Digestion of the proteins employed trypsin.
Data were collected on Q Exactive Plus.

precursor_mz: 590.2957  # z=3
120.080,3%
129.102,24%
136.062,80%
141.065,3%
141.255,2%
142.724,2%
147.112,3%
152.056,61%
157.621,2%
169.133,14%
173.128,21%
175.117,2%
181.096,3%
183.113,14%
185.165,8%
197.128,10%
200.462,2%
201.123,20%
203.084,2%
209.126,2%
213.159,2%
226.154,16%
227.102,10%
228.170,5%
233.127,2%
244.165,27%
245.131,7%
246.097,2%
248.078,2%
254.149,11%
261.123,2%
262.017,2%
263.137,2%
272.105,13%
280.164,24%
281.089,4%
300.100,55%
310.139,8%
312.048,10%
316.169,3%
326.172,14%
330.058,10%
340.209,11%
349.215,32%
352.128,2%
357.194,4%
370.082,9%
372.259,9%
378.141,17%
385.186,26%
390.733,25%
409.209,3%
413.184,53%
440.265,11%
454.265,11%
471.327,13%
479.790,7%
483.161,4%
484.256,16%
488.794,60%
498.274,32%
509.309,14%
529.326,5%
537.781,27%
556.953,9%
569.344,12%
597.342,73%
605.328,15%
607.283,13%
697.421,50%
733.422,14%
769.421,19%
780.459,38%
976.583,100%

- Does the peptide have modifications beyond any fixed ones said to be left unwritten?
  Yes. To report: phosphorylation on S2 and phosphorylation on T9.

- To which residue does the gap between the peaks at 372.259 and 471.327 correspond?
  It works out to 99.068, which fits valine (V) (residue mass 99.068).

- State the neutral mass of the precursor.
  By the relation M = (m/z − 1.00728) × 3, M is 1767.865 Da.

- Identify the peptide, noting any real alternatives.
  LS(ph)AMLVPVT(ph)PEVKPK, very high, 99%

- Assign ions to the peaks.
    976.583 y9-H3PO4
  597.342 b6-H3PO4
  488.794 y9-H3PO4^2
  697.421 y6
  780.459 y7-H3PO4
  498.274 b5-H3PO4
  349.215 y6^2
  244.165 y2
  537.781 y9^2
  385.186 b4-H3PO4
  390.733 y7-H3PO4^2
  129.102 y1-H2O
  378.141 PVT(ph) internal
  226.154 y2-H2O
  183.113 b2-H3PO4
  169.133 VP-CO internal
  326.172 PEV internal
  471.327 y4
  254.149 b3-H3PO4
  454.265 PEVK internal
  440.265 y8-H3PO4^2
  340.209 y6-H2O^2
  227.102 PE internal
  197.128 VP internal
  370.082 S(ph)AM internal
  372.259 y3
  185.165 LV-CO internal
  245.131 ML internal
  228.170 VK internal
  483.161 b4
  281.089 b2
  147.112 y1
  316.169 AML internal
  203.084 AM internal
  352.128 b3
  213.159 LV internal

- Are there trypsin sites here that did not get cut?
  It has none.

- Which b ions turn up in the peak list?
  b2, b3 and b4.

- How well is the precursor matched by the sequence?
  Against the calculated m/z of 590.2955, the error is +0.3 ppm.

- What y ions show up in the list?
  y1, y2, y3, y4, y6 and y9.